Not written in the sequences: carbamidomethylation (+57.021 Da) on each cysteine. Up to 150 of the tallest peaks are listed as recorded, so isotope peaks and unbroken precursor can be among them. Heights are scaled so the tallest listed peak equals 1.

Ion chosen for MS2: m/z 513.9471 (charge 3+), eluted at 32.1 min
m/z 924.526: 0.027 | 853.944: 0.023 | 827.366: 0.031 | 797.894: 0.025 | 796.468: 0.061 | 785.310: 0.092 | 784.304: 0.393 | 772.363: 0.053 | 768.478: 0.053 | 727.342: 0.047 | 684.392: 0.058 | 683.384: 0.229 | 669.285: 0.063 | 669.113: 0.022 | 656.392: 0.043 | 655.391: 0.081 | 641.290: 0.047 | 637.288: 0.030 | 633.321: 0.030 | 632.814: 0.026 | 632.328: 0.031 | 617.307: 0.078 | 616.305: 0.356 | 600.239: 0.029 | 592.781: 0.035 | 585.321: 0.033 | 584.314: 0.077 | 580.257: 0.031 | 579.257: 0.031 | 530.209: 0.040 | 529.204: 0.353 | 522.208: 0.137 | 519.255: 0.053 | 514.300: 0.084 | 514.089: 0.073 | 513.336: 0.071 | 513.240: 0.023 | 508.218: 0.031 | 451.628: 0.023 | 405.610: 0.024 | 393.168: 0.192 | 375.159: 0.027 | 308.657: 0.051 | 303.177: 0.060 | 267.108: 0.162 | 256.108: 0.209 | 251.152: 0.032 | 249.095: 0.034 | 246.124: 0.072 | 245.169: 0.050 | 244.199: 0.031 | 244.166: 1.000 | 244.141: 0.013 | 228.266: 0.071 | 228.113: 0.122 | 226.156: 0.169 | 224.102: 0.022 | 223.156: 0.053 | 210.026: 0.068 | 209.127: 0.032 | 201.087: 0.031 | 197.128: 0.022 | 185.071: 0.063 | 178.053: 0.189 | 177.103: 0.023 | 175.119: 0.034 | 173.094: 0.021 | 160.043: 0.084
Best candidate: VRPSSGVLQPSEQR
Confidence: 99%
Runners-up: none
Formula: C64H110N22O22; Precursor mass error: +1.9 ppm; Bonds covered: 7 of 13; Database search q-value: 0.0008; Order not shown by the fragments: V1-G6, S11-E12
Fragment ions: {"175.119": "y1", "303.177": "y2", "308.657": "y5++", "519.255": "y4", "584.314": "b6", "585.321": "b6 M+1", "616.305": "y5", "617.307": "y5 M+1", "655.391": "a7", "656.392": "a7 M+1", "683.384": "b7", "684.392": "b7 M+1", "727.342": "y6-NH3", "768.478": "a8", "796.468": "b8", "924.526": "b9"}

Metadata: The biological material was derived from Temnothorax nylanderi. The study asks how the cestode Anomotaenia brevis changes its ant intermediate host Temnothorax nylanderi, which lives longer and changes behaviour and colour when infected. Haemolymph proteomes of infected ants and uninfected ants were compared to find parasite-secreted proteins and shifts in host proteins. Peptides were generated by digestion with trypsin. Spectra from Q Exactive HF, fragmentation method HCD.